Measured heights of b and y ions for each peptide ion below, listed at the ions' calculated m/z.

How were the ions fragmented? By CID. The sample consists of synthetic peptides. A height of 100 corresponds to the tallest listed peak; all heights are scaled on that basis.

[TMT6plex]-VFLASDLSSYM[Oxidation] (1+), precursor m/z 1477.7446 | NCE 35
476.307   9% [b2]
589.391   18% [b3]
660.428   23% [b4]
747.460   12% [b5]
862.487   100% [b6]
975.571   59% [b7]
1062.603   55% [b8]
1149.513   24% [y10]
1312.699   48% [b10]

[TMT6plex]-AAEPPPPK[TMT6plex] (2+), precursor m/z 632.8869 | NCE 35
301.207   9% [b1]
334.221   1% [y4^2]
372.244   12% [b2]
376.276   14% [y1]
382.747   5% [y5^2]
447.268   2% [y6^2]
473.328   16% [y2]
501.287   100% [b3]
570.381   26% [y3]
598.340   9% [b4]
667.434   12% [y4]
764.487   86% [y5]
792.445   1% [b6]
889.498   2% [b7]
893.529   2% [y6]
964.567   3% [y7]

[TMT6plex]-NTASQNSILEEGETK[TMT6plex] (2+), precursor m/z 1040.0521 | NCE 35
344.213   15% [b1]
376.276   20% [y1]
445.261   24% [b2]
477.323   62% [y2]
516.298   28% [b3]
517.782   6% [y7^2]
603.330   18% [b4]
606.366   10% [y3]
663.387   100% [y4]
731.389   31% [b5]
792.430   86% [y5]
817.925   6% [y13^2]
845.431   52% [b6]
921.473   66% [y6]
932.464   54% [b7]
1034.557   2% [y7]
1045.548   30% [b8]
1147.641   30% [y8]
1158.632   51% [b9]
1234.673   42% [y9]
1287.674   63% [b10]
1348.716   30% [y10]
1416.717   52% [b11]
1473.738   11% [b12]
1476.774   10% [y11]
1563.806   30% [y12]
1602.781   25% [b13]
1634.844   14% [y13]
1703.828   10% [b14]
1735.891   11% [y14]

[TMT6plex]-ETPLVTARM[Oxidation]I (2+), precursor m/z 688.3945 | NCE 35
279.137   3% [y2]
359.213   42% [b1]
435.238   4% [y3]
460.260   46% [b2]
506.276   4% [y4]
509.292   1% [y9^2]
549.329   100% [b8^2]
557.313   2% [b3]
607.323   9% [y5]
622.847   14% [b9^2]
670.397   22% [b4]
706.392   4% [y6]
769.466   42% [b5]
819.476   2% [y7]
870.513   16% [b6]
916.528   44% [y8]
941.551   12% [b7]
1017.576   29% [y9]
1097.652   3% [b8]

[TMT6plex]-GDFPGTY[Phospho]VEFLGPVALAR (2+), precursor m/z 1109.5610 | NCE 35
359.240   14% [y3]
402.219   86% [b2]
430.277   15% [y4]
472.290   8% [y9^2]
529.346   7% [y5]
536.811   9% [y10^2]
549.287   68% [b3]
586.345   12% [y11^2]
626.398   21% [y6]
646.340   21% [b4]
683.420   59% [y7]
703.361   20% [b5]
707.860   13% [y12^2]
758.384   11% [y13^2]
786.895   29% [y14^2]
796.504   26% [y8]
804.409   24% [b6]
835.421   40% [y15^2]
908.955   40% [y16^2]
943.572   79% [y9]
966.469   89% [y17^2]
1047.439   85% [b7]
1072.615   100% [y10]
1146.507   21% [b8]
1171.683   30% [y11]
1275.550   30% [b9]
1414.713   11% [y12]
1422.618   18% [b10]
1515.761   18% [y13]
1535.702   31% [b11]
1572.782   55% [y14]
1592.724   14% [b12]
1669.835   80% [y15]
1689.776   3% [b13]
1788.845   10% [b14]
1816.903   31% [y16]
1859.882   12% [b15]
1931.930   9% [y17]
1972.966   10% [b16]

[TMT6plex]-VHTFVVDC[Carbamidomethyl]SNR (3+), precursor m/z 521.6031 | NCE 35
175.119   3% [y1]
233.652   5% [b2^2]
268.616   2% [y4^2]
284.176   28% [b3^2]
289.162   3% [y2]
326.129   4% [y5^2]
329.239   5% [b1]
357.710   81% [b4^2]
375.664   9% [y6^2]
376.194   21% [y3]
407.245   93% [b5^2]
425.198   6% [y7^2]
456.779   26% [b6^2]
466.298   27% [b2]
498.732   6% [y8^2]
514.292   22% [b7^2]
536.225   45% [y4]
549.256   19% [y9^2]
567.345   15% [b3]
594.308   8% [b8^2]
617.785   1% [y10^2]
637.824   5% [b9^2]
651.252   100% [y5]
694.845   7% [b10^2]
714.414   14% [b4]
750.320   100% [y6]
813.482   10% [b5]
849.388   51% [y7]
912.550   2% [b6]
996.457   4% [y8]

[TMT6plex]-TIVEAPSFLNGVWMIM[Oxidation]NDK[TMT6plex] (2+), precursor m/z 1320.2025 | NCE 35
376.276   6% [y1]
444.302   18% [b2]
543.370   35% [b3]
605.346   12% [y3]
672.413   76% [b4]
743.450   100% [b5]
752.381   12% [y4]
865.465   12% [y5]
927.535   6% [b7]
996.506   18% [y6]
1074.603   18% [b8]
1182.585   29% [y7]
1187.687   24% [b9]
1281.653   6% [y8]
1301.730   35% [b10]
1338.675   12% [y9]
1358.752   6% [b11]
1452.718   18% [y10]
1457.820   35% [b12]
1565.802   12% [y11]
1643.899   18% [b13]
1774.940   12% [b14]
1888.024   18% [b15]
1896.955   53% [y14]
1967.992   18% [y15]

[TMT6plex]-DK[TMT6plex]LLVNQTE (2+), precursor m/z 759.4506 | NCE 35
249.108   1% [y2]
345.197   24% [b1]
377.167   2% [y3]
464.815   38% [b4^2]
491.210   4% [y4]
514.349   39% [b5^2]
571.371   63% [b6^2]
587.356   2% [y8^2]
590.278   2% [y5]
635.400   100% [b7^2]
685.924   96% [b8^2]
702.455   10% [b2]
703.362   4% [y6]
815.539   14% [b3]
816.446   4% [y7]
928.623   29% [b4]
1027.692   46% [b5]
1141.734   17% [b6]
1173.704   25% [y8]
1269.793   3% [b7]

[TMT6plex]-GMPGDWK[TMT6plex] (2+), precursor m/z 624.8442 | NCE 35
287.192   13% [b1]
376.276   6% [y1]
416.232   1% [y5^2]
418.232   27% [b2]
562.355   100% [y2]
572.306   2% [b4]
677.382   3% [y3]
687.333   92% [b5]
734.403   3% [y4]
831.456   55% [y5]
873.413   3% [b6]
962.497   3% [y6]

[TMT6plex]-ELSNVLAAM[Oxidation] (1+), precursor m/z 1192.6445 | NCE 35
359.213   2% [b1]
472.297   5% [b2]
559.329   6% [b3]
673.372   26% [b4]
772.440   58% [b5]
834.439   1% [y8]
885.524   78% [b6]
956.561   94% [b7]
1027.599   100% [b8]

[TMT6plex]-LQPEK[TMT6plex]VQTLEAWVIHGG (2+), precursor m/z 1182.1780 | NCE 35
383.204   1% [y4]
471.313   7% [b2]
491.261   1% [y9^2]
541.785   1% [y10^2]
655.349   4% [y12^2]
668.352   5% [y6]
691.924   3% [b8^2]
697.408   5% [b4]
739.389   4% [y7]
748.466   7% [b9^2]
812.987   29% [b10^2]
833.978   1% [y13^2]
848.506   61% [b11^2]
868.431   4% [y8]
898.499   3% [y14^2]
941.546   59% [b12^2]
947.025   4% [y15^2]
981.515   3% [y9]
991.080   100% [b13^2]
1011.055   18% [y16^2]
1047.622   72% [b14^2]
1054.666   7% [b5]
1082.563   19% [y10]
1116.151   14% [b15^2]
1144.662   14% [b16^2]
1153.734   7% [b6]
1210.621   2% [y11]
1281.793   6% [b7]
1309.690   1% [y12]
1382.841   2% [b8]
1495.925   4% [b9]
1624.967   9% [b10]
1666.948   1% [y13]
1696.005   6% [b11]
1882.084   5% [b12]
1893.043   5% [y15]
1981.152   4% [b13]

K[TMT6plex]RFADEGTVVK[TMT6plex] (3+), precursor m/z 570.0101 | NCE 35
257.687   4% [b2^2]
331.221   3% [b3^2]
338.234   2% [y4^2]
366.744   4% [y5^2]
376.276   64% [y1]
424.253   100% [b5^2]
431.266   3% [y6^2]
475.344   26% [y2]
488.779   30% [y7^2]
514.366   9% [b2]
517.285   14% [b7^2]
524.298   10% [y8^2]
574.413   2% [y3]
617.343   11% [b9^2]
661.435   2% [b3]
666.877   6% [b10^2]
675.460   9% [y4]
675.883   5% [y10^2]
732.472   17% [b4]
847.499   4% [b5]
861.524   27% [y6]
976.541   1% [b6]

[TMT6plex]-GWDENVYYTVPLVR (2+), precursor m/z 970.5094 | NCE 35
287.192   3% [b1]
387.271   1% [y3]
424.255   2% [y7^2]
473.271   11% [b2]
484.324   32% [y4]
583.393   9% [y5]
588.298   100% [b3]
684.440   13% [y6]
717.341   19% [b4]
734.378   3% [y12^2]
831.383   31% [b5]
847.504   25% [y7]
930.452   48% [b6]
1010.567   37% [y8]
1093.515   30% [b7]
1109.635   13% [y9]
1223.678   27% [y10]
1256.578   17% [b8]
1352.721   93% [y11]
1357.626   17% [b9]
1456.695   24% [b10]
1467.748   16% [y12]
1653.827   8% [y13]
1666.831   3% [b12]
1765.900   16% [b13]